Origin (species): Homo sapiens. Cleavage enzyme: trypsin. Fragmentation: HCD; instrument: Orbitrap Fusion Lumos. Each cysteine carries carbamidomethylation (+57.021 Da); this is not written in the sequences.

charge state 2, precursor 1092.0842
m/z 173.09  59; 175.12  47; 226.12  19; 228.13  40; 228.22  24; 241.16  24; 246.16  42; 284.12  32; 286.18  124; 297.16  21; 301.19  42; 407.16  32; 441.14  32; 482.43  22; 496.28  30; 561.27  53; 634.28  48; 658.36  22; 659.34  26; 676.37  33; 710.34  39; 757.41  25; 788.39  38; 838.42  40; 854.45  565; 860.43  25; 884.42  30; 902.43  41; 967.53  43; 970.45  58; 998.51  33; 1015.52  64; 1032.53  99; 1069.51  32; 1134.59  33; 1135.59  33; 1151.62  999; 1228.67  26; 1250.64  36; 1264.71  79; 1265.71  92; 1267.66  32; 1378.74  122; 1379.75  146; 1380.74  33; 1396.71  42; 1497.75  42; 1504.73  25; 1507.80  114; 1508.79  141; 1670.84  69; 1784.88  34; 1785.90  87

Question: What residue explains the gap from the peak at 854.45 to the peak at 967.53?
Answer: gap=113.08; residue=leucine or isoleucine (L/I); residue mass=113.08

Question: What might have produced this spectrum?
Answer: TALLNYENLPSLPPVWEAR
Certainty: secure, 99%

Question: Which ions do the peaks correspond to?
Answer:
173.09 b2
175.12 y1
228.13 internal LN
246.16 y2
286.18 b3
407.16 internal NYE
496.28 b5-NH3
561.27 y4
658.36 b6-H2O
659.34 b6-NH3
676.37 b6
757.41 y6
788.39 b7-NH3
854.45 y7
902.43 b8-NH3
967.53 y8
1015.52 b9-NH3
1032.53 b9
1134.59 y10-NH3
1135.59 y10-NH3 isotope
1151.62 y10
1264.71 y11
1265.71 y11 isotope
1378.74 y12
1379.75 y12 isotope
1507.80 y13
1508.79 y13 isotope
1670.84 y14
1784.88 y15

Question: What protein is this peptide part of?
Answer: Fibroblast growth factor receptor substrate 2 (FRS2, Q8WU20), residues 344 to 362.

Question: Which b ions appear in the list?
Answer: b2, b3, b6 and b9.

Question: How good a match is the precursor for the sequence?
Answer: The m/z should be 1092.0784 in theory, so the error is +5.3 ppm.

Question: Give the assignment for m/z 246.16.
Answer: mz=246.16; ion=y2; description=the last 2 residues (AR), charge 1+